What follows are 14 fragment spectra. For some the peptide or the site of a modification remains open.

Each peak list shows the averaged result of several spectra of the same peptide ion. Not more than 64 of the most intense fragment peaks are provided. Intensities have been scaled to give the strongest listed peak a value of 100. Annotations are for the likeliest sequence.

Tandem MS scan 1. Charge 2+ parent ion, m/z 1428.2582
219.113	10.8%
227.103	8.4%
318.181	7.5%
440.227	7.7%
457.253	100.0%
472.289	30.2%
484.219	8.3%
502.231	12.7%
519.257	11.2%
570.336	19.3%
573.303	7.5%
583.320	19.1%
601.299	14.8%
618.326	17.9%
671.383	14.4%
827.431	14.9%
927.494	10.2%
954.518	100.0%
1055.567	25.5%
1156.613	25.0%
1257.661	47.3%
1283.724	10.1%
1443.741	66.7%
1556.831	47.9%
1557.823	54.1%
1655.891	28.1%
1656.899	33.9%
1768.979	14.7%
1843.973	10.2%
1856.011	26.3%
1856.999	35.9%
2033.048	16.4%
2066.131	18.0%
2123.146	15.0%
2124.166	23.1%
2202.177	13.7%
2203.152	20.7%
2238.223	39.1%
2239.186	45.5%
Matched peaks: 219.113 b2, 318.181 b3, 440.227 y4-NH3, 457.253 y4, 502.231 b5-NH3, 519.257 b5, 570.336 y5, 601.299 b6-NH3, 618.326 b6, 671.383 y6, 954.518 y8, 1055.567 y9, 1156.613 y10, 1257.661 y11, 1443.741 y12, 1556.831 y13, 1557.823 y13 M+1, 1655.891 y14, 1656.899 y14 M+1, 1768.979 y15, 1856.011 y16, 1856.999 y16 M+1, 2066.131 y18
Candidate sequences:
* FAVSNVN(deam)GPISLVIWTTTPWTLPANR, 0.99

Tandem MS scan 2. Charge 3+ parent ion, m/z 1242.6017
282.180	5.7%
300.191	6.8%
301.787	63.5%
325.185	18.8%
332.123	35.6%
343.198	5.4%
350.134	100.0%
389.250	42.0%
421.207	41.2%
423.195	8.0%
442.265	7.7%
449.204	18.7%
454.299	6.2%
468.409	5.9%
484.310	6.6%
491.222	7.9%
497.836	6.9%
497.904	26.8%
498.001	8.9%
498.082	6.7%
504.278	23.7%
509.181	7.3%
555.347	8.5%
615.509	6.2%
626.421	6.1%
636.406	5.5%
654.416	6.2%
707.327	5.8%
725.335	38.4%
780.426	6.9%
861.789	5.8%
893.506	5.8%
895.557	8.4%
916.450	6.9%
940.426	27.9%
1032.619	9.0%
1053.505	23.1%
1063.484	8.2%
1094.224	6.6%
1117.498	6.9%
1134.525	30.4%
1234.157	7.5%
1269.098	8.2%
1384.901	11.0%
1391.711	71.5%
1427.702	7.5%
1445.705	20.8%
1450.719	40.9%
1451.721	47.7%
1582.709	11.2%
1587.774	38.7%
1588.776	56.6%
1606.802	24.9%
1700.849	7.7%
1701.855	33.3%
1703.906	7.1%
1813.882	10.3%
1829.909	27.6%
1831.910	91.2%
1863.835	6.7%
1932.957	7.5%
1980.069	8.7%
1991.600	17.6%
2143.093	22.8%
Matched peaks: 282.180 internal APL, 332.123 b3-H2O, 350.134 b3, 421.207 a4, 442.265 internal LQLS, 449.204 b4, 491.222 y4, 509.181 internal C(cam)YNA, 707.327 y6-H2O, 725.335 y6, 916.450 y17 2+, 940.426 y8, 1053.505 y9, 1391.711 y12, 1445.705 y13-NH3, 1588.776 y15-H2O, 1606.802 y15, 1813.882 y17-H2O, 1831.910 y17, 1932.957 y18, 2143.093 y20
Candidate sequences:
* FSDVPN(deam)LTSLC(cam)YNAPLTPQGSAPLQLSQPHHTAY, 0.50
* FSDVPNLTSLC(cam)YN(deam)APLTPQGSAPLQLSQPHHTAY, 0.40
Positional isomers that this scan does not fully resolve.

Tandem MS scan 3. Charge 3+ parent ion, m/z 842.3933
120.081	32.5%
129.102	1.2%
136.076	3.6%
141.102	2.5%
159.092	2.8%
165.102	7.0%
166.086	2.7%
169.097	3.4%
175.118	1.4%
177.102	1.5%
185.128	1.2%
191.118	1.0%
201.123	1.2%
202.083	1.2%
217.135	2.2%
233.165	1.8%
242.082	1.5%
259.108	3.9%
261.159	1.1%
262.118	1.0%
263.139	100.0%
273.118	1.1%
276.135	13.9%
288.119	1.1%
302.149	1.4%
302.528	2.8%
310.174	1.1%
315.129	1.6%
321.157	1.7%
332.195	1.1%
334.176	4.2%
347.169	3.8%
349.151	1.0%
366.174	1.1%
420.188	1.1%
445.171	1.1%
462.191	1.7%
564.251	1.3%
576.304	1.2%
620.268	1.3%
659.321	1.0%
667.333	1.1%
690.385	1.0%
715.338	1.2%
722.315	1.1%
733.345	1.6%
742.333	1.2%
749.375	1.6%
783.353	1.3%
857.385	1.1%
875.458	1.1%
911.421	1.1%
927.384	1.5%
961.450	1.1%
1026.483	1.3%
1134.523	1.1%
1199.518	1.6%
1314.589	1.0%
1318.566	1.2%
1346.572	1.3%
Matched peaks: 120.081 F immonium, 141.102 internal AP-CO, 166.086 y1, 169.097 internal AP, 185.128 internal LA, 202.083 internal SGG, 233.165 internal FL-CO, 259.108 b2-NH3, 261.159 internal FL, 262.118 internal GGF, 263.139 y2, 273.118 internal ASGG, 276.135 b2, 288.119 internal ADT, 315.129 internal QAD, 332.195 internal FLA, 334.176 y3, 347.169 b3, 349.151 internal SGGF, 366.174 internal HID, 445.171 b4-NH3, 462.191 b4, 620.268 b6, 715.338 b7-H2O, 733.345 b7, 857.385 b16-NH3 2+, 961.450 b9
Candidate sequences:
* FQADTGIDIDM(ox)HIDAASGGFLAPF, 0.90

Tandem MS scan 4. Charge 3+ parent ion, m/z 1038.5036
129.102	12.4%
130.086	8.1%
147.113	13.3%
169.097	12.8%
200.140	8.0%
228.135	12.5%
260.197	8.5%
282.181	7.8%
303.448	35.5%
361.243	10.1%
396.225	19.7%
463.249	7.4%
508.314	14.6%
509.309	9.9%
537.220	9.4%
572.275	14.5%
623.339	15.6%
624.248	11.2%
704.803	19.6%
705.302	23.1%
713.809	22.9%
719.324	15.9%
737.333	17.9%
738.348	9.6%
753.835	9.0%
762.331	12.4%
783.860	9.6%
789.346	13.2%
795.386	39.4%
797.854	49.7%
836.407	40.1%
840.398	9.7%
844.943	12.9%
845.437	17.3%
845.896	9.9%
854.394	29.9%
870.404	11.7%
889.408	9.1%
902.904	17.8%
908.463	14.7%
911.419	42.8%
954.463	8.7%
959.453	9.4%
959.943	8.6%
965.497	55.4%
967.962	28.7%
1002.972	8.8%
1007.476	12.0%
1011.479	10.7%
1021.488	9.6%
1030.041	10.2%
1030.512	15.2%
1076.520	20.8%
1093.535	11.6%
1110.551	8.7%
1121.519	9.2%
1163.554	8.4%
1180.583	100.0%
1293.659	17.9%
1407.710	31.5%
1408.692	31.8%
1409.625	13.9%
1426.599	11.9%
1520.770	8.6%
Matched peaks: 129.102 y1-H2O, 130.086 y1-NH3, 147.113 y1, 260.197 y2, 282.181 internal PAL, 361.243 y3, 508.314 y4, 509.309 y4 M+1, 537.220 b4, 623.339 y5, 624.248 b5, 719.324 b6-H2O, 737.333 b6, 738.348 b6 M+1, 795.386 y7, 836.407 b7, 908.463 y8, 1007.476 b9, 1121.519 b10, 1180.583 y22-NH3 2+
Candidate sequences:
* FDHHSIVGNNWSPALN(deam)ISQSLGDDFTLK, 0.85
* FDHHSIVGNN(deam)WSPALNISQSLGDDFTLK, 0.10
Positional isomers that this scan does not fully resolve.

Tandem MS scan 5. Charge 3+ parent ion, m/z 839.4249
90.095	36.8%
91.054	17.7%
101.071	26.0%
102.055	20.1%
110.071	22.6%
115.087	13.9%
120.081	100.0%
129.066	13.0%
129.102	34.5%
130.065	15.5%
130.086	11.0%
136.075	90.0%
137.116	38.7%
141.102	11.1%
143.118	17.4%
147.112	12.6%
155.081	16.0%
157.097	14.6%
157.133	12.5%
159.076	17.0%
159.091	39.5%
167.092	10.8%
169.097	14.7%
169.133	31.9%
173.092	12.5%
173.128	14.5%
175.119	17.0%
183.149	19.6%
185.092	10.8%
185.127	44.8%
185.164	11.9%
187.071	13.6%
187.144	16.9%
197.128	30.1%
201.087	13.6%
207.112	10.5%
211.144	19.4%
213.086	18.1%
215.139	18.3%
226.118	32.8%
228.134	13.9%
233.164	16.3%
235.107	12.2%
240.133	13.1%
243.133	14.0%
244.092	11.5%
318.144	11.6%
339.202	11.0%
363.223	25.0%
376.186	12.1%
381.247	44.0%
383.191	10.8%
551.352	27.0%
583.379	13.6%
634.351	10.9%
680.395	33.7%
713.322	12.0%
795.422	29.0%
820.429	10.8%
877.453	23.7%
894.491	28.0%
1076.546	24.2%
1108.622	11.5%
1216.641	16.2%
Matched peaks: 101.071 a2, 129.066 b2, 159.091 W immonium, 175.119 y1, 634.351 y6, 820.429 y7, 877.453 y8, 1076.546 y11
Candidate sequences:
* GAIN(deam)WDLMPQISIGAAGWTTLGSR, 0.90

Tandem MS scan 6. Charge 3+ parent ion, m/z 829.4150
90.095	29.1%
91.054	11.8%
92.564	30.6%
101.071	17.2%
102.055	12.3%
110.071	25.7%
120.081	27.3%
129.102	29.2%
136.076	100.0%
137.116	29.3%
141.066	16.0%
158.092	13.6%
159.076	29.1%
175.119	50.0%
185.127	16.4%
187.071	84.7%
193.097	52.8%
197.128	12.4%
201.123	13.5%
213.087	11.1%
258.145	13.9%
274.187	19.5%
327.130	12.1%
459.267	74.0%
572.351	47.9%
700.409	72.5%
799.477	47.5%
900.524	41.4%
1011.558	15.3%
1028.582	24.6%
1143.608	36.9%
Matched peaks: 101.071 Q immonium, 102.055 E immonium, 158.092 y1-NH3, 159.076 a2, 175.119 y1, 187.071 b2, 201.123 internal TV, 258.145 a3, 274.187 y2, 459.267 y4, 572.351 y5, 700.409 y6, 799.477 y7, 900.524 y8, 1011.558 y9-NH3, 1028.582 y9, 1143.608 y10
Candidate sequences:
* GEVVNAACAVDAGSVDQTVQLGQVR, 0.90

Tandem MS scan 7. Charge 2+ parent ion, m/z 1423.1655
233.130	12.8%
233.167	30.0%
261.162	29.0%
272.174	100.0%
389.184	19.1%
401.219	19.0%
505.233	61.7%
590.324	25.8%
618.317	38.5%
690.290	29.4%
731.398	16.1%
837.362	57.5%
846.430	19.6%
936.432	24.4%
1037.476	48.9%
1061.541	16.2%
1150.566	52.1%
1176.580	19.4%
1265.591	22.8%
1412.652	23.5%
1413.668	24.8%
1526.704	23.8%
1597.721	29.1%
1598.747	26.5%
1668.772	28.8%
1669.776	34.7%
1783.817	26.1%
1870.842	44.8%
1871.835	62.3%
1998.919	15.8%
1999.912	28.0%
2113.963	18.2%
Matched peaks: 233.167 a2, 261.162 b2, 272.174 y2, 401.219 y3, 505.233 b4, 590.324 a5, 618.317 b5, 690.290 y5, 731.398 b6, 837.362 y6, 846.430 b7, 936.432 y7, 1037.476 y8, 1061.541 b9, 1150.566 y9, 1176.580 b10, 1265.591 y10, 1412.652 y11, 1413.668 y11 M+1, 1598.747 y13, 1669.776 y14, 1871.835 y16, 1999.912 y17
Candidate sequences:
* FIEDLLDKSDAAN(deam)FDITVFC(cam)EEPR, 0.99

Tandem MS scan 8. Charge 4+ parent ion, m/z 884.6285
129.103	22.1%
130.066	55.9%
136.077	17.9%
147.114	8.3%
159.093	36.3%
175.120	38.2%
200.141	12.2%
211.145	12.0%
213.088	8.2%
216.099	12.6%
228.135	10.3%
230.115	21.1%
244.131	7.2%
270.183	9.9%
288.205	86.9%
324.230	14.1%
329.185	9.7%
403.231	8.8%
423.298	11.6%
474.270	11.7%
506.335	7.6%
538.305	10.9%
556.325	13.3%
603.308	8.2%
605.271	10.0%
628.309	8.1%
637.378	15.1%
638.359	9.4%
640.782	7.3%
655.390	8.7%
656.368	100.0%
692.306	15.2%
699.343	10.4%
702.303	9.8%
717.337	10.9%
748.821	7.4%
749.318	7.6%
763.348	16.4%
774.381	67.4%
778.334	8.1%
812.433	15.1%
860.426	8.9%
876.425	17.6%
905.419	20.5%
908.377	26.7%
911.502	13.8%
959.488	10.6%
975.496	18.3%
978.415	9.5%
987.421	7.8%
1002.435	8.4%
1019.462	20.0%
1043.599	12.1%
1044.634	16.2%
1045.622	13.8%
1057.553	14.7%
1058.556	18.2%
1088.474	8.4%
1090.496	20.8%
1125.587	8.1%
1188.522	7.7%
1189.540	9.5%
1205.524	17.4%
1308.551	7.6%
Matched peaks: 136.077 Y immonium, 159.093 W immonium, 175.120 y1, 230.115 internal TQ, 288.205 y2, 403.231 y3, 474.270 y4, 603.308 y5, 699.343 y6-H2O, 774.381 y7, 905.419 y8, 908.377 b15 2+, 978.415 b25 3+, 1002.435 y9-NH3, 1019.462 y9, 1088.474 b9, 1090.496 y10, 1205.524 y11, 1308.551 b11
Candidate sequences:
* GDFPHYAYHGYYTQDWTN(deam)LDANMGNEADLR, 0.90

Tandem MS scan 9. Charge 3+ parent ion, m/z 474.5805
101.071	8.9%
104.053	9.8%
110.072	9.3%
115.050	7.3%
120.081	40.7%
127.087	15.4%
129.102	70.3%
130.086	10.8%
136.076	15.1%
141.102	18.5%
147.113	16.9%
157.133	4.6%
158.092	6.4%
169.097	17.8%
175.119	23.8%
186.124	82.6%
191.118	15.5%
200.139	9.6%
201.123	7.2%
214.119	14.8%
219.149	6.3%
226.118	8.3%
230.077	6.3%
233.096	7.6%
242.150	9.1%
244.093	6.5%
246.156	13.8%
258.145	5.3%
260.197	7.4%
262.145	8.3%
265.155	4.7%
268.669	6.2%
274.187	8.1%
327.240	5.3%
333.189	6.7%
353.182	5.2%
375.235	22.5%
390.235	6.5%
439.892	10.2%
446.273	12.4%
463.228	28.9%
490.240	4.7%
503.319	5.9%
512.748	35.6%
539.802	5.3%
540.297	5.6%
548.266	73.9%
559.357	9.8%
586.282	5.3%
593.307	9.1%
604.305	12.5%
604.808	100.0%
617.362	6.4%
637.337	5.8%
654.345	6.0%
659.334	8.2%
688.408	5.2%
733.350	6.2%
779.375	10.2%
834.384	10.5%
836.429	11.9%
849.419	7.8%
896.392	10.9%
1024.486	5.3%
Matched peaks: 115.050 b2, 120.081 F immonium, 129.102 y1-H2O, 130.086 y1-NH3, 147.113 y1, 230.077 b3, 390.235 y3, 503.319 y4, 586.282 b6, 654.345 y11 2+, 733.350 b7
Candidate sequences:
* GGDIKDFAN(deam)LKDK, 0.90

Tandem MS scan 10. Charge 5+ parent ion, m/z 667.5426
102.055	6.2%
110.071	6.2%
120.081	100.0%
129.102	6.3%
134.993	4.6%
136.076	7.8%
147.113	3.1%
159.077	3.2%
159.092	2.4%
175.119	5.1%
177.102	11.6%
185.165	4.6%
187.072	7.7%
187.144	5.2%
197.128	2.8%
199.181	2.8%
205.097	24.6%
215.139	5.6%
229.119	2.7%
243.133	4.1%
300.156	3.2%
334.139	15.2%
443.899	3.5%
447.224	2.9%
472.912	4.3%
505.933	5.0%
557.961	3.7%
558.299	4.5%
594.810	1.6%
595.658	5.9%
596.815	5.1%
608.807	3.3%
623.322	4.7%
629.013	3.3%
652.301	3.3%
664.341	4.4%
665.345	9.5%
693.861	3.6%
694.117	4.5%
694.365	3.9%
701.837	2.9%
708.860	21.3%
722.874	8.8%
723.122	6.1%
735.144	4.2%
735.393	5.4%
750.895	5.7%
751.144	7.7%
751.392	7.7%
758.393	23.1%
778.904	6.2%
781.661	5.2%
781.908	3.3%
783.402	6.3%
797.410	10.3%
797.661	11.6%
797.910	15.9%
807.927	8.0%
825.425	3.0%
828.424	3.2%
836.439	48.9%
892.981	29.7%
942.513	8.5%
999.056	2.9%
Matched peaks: 102.055 E immonium, 110.071 H immonium, 120.081 F immonium, 136.076 Y immonium, 159.077 internal GE-CO, 175.119 y1, 177.102 a2, 187.072 internal GE, 205.097 b2, 215.139 internal EL-CO, 229.119 internal LD, 243.133 internal EL, 300.156 internal GEL, 334.139 b3, 443.899 y10 3+, 447.224 b4, 472.912 y11 3+, 505.933 y12 3+, 557.961 y14 3+, 558.299 y14 3+ M+1, 595.658 y15 3+, 596.815 y9 2+, 665.345 y10 2+, 708.860 y11 2+, 758.393 y12 2+, 807.927 y13 2+, 836.439 y14 2+, 892.981 y15 2+, 942.513 y16 2+, 999.056 y17 2+
Candidate sequences:
* FGELDYAHM(ox)KELVLGVVSHNFRPEFINR, 0.90

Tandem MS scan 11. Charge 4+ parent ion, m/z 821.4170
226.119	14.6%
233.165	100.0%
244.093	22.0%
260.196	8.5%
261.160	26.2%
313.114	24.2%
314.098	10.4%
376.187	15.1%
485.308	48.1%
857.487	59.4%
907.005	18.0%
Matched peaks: 233.165 a2, 244.093 internal DQ, 260.196 y2, 261.160 b2, 376.187 b3, 857.487 y7, 907.005 y16 2+
Candidate sequences:
* FIDQSISANTN(deam)YDPSRFPSGKVPMQQLLK, 0.30
* FIDQSISAN(deam)TNYDPSRFPSGKVPMQQLLK, 0.30
Positional isomers that this scan does not fully resolve.

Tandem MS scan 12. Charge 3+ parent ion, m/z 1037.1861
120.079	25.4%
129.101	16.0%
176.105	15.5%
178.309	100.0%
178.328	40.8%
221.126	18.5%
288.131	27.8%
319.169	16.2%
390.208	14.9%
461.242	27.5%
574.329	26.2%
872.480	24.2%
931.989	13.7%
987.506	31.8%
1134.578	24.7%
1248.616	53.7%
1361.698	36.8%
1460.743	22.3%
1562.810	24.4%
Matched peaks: 120.079 F immonium, 221.126 a2, 288.131 b3-H2O, 319.169 y3, 390.208 y4, 461.242 y5, 574.329 y6, 872.480 y9, 987.506 y10, 1134.578 y11, 1248.616 y12, 1361.698 y13, 1460.743 y14
Candidate sequences:
* FTGANTLEVEGEN(deam)GKTVINFDNAIIAAGSR, 0.75
* FTGAN(deam)TLEVEGENGKTVINFDNAIIAAGSR, 0.15
Positional isomers that this scan does not fully resolve.

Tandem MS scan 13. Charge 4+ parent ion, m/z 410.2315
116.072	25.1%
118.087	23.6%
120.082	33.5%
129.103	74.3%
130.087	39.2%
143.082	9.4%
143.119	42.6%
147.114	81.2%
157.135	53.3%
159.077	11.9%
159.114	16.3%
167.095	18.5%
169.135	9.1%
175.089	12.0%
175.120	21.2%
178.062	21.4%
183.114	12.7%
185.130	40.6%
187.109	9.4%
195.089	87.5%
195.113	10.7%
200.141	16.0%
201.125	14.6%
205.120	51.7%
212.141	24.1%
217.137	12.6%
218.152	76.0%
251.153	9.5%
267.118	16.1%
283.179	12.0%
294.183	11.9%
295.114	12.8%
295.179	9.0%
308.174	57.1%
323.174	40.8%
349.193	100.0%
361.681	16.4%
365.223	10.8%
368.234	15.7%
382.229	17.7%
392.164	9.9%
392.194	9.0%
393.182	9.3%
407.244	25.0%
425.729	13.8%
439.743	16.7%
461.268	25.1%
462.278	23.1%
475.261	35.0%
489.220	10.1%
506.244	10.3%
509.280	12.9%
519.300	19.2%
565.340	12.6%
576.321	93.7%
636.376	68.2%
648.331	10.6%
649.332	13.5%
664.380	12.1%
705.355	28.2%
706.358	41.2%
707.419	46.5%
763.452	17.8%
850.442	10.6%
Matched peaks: 129.103 y1-H2O, 130.087 y1-NH3, 147.114 y1, 157.135 internal AL-CO, 167.095 a2, 185.130 internal AL, 195.089 b2, 200.141 y2-H2O, 201.125 y2-NH3, 218.152 y2, 251.153 internal HL, 308.174 b3, 349.193 y3, 382.229 b7 2+, 407.244 b4, 439.743 b8 2+, 462.278 y4, 475.261 b9 2+, 519.300 y5, 576.321 y6, 664.380 b6, 763.452 b7
Candidate sequences:
* GHLVKEVDALGGLMAK, 0.99

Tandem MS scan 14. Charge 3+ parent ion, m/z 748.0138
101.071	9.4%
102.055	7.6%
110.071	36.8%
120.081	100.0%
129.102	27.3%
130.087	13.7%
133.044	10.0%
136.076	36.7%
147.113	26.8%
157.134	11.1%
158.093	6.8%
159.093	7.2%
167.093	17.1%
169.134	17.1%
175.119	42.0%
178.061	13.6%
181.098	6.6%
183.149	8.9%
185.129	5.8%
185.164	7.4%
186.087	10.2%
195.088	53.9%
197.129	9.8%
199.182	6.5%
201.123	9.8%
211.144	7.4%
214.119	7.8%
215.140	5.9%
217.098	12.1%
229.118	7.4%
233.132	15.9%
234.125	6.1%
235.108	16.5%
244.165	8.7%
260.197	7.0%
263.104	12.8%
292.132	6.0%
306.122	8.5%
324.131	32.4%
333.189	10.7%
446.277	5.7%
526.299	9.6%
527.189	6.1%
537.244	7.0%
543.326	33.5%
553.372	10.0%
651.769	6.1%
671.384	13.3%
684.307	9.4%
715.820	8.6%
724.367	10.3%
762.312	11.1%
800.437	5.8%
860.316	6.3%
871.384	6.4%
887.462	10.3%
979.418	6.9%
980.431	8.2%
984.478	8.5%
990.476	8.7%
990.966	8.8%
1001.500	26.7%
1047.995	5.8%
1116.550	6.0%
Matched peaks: 102.055 E immonium, 110.071 H immonium, 120.081 F immonium, 129.102 y1-H2O, 130.087 y1-NH3, 133.044 C(cam) immonium, 147.113 y1, 167.093 a2, 195.088 b2, 260.197 y2, 306.122 b3-H2O, 324.131 b3, 553.372 y5-CH4SO
Candidate sequences:
* GHEVN(deam)FIC(cam)ADDAHGTPIM(ox)LK, 0.60

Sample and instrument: Biological source: Escherichia coli. The technique used to fragment the peptides was HCD.